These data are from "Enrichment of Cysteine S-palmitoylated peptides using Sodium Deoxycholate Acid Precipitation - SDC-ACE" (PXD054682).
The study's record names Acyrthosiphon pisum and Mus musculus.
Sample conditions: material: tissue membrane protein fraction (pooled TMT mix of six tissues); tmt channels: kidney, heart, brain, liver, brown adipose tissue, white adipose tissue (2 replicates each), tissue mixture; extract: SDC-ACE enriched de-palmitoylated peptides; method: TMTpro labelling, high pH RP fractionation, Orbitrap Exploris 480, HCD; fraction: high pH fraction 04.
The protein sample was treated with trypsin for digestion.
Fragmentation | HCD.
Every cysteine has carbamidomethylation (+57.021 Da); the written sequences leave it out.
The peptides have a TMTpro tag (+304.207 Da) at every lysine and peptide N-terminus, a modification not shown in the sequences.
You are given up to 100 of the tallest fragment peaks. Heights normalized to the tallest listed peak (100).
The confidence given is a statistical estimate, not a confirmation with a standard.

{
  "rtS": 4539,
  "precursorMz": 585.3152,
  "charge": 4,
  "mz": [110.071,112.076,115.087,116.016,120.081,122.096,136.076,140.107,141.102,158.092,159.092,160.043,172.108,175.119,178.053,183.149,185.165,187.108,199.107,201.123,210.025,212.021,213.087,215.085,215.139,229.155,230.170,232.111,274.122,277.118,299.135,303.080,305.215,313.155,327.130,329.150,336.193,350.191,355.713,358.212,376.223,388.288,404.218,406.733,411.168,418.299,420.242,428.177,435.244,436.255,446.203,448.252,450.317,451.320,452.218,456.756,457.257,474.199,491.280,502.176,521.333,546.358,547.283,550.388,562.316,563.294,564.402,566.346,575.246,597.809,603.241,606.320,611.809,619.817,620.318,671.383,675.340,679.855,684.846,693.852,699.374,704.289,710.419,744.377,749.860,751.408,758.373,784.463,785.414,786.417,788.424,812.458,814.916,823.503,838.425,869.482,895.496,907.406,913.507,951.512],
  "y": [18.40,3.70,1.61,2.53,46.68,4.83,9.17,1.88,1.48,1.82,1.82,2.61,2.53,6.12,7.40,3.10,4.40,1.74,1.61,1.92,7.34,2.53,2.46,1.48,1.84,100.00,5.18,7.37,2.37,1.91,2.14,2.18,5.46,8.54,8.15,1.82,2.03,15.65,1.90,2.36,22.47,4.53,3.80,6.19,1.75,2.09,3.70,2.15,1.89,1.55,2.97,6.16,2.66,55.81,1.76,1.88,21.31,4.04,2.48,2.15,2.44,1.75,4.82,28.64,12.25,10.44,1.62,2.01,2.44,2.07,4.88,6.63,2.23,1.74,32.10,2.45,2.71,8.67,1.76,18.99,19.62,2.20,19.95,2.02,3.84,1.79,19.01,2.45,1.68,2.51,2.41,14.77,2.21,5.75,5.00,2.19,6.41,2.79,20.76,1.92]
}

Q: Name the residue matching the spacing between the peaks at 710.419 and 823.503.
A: Difference 113.084, in line with leucine or isoleucine (L/I) (residue mass 113.084).

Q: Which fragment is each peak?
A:
mz,ion
451.320,y1
550.388,y2
710.419,y3
355.713,y3^2
823.503,y4
420.242,b1
491.280,b2
562.316,b3
699.374,b4
350.191,b4^2
812.458,b5
406.733,b5^2
913.507,b6
457.257,b6^2
563.294,b8^2
620.318,b9^2
693.852,b10^2
758.373,b11^2
814.916,b12^2
895.496,b6-H2O
448.252,b6-H2O^2
611.809,b9-NH3^2
684.846,b10-H2O^2
749.860,b11-NH3^2
671.383,a4
784.463,a5
199.107,TP internal
213.087,PD internal
215.139,IT internal
274.122,LC internal
277.118,FE internal
327.130,PDN internal
428.177,TPDN internal
474.199,PDNF internal
603.241,PDNFE internal
110.071,immonium H
120.081,immonium F
305.215,intact tag

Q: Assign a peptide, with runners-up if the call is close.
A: DAAHITPDNFELCVK
How sure: 99%
Close rivals: nothing close

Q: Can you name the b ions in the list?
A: b1, b2, b3, b4, b5, b6, b8, b9, b10, b11 and b12.

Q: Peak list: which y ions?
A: y1, y2, y3 and y4.